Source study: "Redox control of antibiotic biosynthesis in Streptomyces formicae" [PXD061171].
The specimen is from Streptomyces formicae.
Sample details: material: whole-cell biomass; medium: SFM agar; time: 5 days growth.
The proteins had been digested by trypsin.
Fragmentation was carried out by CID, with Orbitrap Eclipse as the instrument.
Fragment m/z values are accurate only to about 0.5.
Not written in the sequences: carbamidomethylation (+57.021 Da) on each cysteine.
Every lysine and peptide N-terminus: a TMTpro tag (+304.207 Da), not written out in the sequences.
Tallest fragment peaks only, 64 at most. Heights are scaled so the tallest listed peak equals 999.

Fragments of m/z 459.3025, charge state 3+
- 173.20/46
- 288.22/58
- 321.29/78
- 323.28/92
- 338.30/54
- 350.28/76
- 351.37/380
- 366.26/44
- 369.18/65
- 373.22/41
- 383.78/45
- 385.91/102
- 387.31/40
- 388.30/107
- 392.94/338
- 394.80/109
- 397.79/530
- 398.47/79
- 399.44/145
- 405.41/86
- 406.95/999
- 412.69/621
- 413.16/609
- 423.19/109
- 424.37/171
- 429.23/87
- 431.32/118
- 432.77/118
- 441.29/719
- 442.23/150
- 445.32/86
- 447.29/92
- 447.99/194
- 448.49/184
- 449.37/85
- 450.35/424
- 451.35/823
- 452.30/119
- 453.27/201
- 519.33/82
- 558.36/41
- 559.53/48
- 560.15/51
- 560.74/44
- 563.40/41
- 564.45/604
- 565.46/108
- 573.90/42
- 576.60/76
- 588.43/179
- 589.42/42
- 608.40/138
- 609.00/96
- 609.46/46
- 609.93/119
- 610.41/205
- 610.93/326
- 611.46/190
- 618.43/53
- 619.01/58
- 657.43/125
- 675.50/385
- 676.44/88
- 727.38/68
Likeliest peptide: AVLSHLK
Confidence in the match: 98%
PTMs: only the fixed ones
Error: +0.9 ppm
Bond coverage: 4 of 6
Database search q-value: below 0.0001
Measured neutral mass: 1374.886 Da
Fragment ions: 338.30 (b4^2+); 351.37 (y3^2+); 394.80 (y4^2+); 397.79 (b5-H2O^2+); 406.95 (b5^2+); 447.29 (a2); 451.35 (y1); 452.30 (y1 13C); 564.45 (y2); 565.46 (y2 13C); 588.43 (b3); 589.42 (b3 13C); 675.50 (b4); 676.44 (b4 13C)